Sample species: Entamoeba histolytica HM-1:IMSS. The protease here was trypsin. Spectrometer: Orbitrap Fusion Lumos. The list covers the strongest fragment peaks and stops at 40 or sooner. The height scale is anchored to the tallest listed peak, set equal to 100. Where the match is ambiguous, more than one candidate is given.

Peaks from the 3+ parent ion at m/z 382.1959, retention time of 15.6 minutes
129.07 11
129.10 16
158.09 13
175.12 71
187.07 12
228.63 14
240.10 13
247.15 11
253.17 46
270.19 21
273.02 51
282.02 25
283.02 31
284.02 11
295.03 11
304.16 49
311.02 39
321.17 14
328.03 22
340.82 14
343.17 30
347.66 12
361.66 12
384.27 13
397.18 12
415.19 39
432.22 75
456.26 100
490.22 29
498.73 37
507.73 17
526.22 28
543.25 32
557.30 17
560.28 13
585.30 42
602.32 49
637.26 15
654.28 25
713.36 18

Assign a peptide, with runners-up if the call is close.
IRADEQQER [99%]

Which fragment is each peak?
456.26 [b4], 432.22 [y3], 175.12 [y1], 304.16 [y2], 253.17 [b2-NH3], 585.30 [b5], 415.19 [y3-NH3], 543.25 [y4-NH3], 343.17 [int(RAD)], 270.19 [b2], 713.36 [b6], 507.73 [y8-NH3 2+], 557.30 [a5], 228.63 [b4 2+], 158.09 [y1-NH3], 560.28 [y4], 187.07 [int(AD)]

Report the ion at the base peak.
mz=456.26; ion=b4; description=the first 4 residues (IRAD), charge 1+